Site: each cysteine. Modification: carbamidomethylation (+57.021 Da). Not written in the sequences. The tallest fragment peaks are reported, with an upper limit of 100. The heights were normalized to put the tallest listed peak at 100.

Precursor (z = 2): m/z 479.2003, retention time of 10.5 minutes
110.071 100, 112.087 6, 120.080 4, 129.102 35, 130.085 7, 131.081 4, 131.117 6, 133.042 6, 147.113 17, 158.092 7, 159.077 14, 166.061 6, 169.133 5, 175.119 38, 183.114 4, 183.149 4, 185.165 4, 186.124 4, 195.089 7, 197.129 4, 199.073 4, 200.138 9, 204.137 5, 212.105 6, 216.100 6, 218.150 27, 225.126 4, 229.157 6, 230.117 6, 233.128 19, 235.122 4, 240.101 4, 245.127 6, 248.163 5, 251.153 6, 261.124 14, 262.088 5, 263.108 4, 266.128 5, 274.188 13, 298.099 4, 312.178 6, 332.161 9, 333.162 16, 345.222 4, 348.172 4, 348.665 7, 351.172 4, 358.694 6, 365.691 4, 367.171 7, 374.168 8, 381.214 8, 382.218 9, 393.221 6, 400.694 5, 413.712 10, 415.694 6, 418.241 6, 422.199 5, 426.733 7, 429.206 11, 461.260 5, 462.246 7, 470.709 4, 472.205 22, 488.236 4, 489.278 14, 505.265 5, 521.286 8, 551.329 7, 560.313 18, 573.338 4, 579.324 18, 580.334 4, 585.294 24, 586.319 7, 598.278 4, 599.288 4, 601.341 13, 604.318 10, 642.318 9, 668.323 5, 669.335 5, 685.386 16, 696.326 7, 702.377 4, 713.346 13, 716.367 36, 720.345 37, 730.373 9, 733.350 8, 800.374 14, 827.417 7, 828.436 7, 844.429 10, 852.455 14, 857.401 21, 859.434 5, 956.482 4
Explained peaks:
y1 +R: 175.119
y3 +AF: 393.221
y4 +Q: 521.286
y5 +M(+15.99): 668.323
y1-NH3: 158.092
y5-CH4SO: 604.318
a1: 133.042
a2: 262.088
imm. R-NH3: 112.087
imm. F: 120.080
Ranking:
1. CEM(+15.99)QAFR 90%
Mods: oxidation on M3
Formula: C38H60N12O13S2
Mass error: +1.7 ppm
Intensity explained: 9%
Backbone bonds with an ion: 4 of 6
From protein: Interleukin-1 receptor antagonist protein (IL1RN, O77482)
Location: 31-37
Organism: Bos taurus
Neutral mass: 956.386 Da
Residues the ladder does not order: C1-E2, A5-F6
Further peaks fit a co-eluting peptide: KQESLPLHQETK (3+), giving y1 147.113, y4 505.265, b5 586.319, y5 642.318, y7 852.455

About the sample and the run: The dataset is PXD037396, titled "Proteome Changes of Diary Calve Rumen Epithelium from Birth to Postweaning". Sample species: Bos taurus. Sample details: strain: Holstein; material: rumen epithelium. The digesting enzyme was trypsin. Run on Q Exactive HF, fragmented with HCD.